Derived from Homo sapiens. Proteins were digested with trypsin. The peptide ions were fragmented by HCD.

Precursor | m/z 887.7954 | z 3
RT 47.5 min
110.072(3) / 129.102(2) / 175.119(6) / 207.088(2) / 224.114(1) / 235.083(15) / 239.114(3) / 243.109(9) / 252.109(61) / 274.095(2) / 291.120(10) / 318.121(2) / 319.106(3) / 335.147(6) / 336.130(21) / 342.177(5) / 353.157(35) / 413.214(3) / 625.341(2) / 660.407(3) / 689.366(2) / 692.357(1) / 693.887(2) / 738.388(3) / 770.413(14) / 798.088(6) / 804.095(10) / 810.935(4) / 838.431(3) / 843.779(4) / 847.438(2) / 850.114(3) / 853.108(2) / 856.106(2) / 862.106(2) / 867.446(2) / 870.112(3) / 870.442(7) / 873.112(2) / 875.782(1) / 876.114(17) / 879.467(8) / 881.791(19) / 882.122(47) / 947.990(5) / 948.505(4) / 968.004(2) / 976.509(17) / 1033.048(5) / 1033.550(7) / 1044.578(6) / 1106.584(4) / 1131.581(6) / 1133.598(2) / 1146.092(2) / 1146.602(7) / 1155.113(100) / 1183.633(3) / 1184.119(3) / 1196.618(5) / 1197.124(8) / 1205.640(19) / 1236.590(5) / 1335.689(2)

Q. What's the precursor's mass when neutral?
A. 2660.364 Da, from (m/z − 1.00728) × 3.

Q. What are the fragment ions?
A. 110.072 imm. H, 175.119 y1, 224.114 a2, 235.083 b2-NH3, 239.114 HT internal, 252.109 b2, 335.147 b3-H2O, 336.130 b3-NH3, 353.157 b3, 660.407 y6, 692.357 b6-H2O, 693.887 y13^2, 770.413 y21^3, 804.095 y22^3, 810.935 y15^2, 879.467 y16^2, 881.791 prec-H2O^3, 882.122 prec-NH3^3, 947.990 y17^2, 968.004 y18-NH3^2, 976.509 y18^2, 1033.048 y19^2, 1033.550 y19^2 iso1, 1044.578 y10, 1106.584 y20^2, 1146.092 y21-H2O^2, 1146.602 y21-NH3^2, 1155.113 y21^2, 1183.633 y11-NH3, 1196.618 y22-H2O^2, 1197.124 y22-NH3^2, 1205.640 y22^2

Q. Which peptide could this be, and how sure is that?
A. NHTPFLGHHSFSVRPGTEATISIR - 0.99